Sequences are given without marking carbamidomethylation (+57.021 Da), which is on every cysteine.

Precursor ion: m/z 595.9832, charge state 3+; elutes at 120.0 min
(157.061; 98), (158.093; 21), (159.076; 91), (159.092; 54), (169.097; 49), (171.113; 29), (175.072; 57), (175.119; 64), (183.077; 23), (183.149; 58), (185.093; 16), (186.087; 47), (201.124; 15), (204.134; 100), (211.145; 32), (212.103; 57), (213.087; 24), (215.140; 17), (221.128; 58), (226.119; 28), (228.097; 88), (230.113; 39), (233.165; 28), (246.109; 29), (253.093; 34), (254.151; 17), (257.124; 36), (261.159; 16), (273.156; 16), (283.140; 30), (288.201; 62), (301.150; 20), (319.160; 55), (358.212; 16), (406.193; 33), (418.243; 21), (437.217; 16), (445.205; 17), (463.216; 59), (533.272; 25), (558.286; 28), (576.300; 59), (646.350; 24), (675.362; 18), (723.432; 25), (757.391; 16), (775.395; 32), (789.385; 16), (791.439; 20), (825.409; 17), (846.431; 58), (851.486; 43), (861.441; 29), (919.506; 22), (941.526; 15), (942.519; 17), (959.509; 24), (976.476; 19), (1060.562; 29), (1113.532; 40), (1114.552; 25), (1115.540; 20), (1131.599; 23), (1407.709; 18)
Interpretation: APPLFEATLAELDKDR
Chance of being right: 99%
Competing matches: -
Chemical formula: C80H128N20O26
Theoretical neutral mass: 1784.9309 Da
Matched intensity: 17%
Bonds covered: 11 of 15
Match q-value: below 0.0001
Protein: Phage holin family protein (Rmet_2656, Q1LJZ5)
Residues: 105-120
Order not shown by the fragments: A1-P2, P3-L4, F5-E6, K14-D15
Explained peaks:
158.093: y1-NH3
169.097: b2
175.119: y1
418.243: y3
533.272: y4
646.350: y5
775.395: y6
846.431: y7
959.509: y8
1060.562: y9
1131.599: y10
1407.709: y12

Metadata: Source species: Cupriavidus metallidurans CH34. Experimental condition: medium: Tris-buffered mineral salt medium with sodium gluconate. Protein cleavage by trypsin. Mass spectrometer Orbitrap Exploris 480, fragmentation HCD.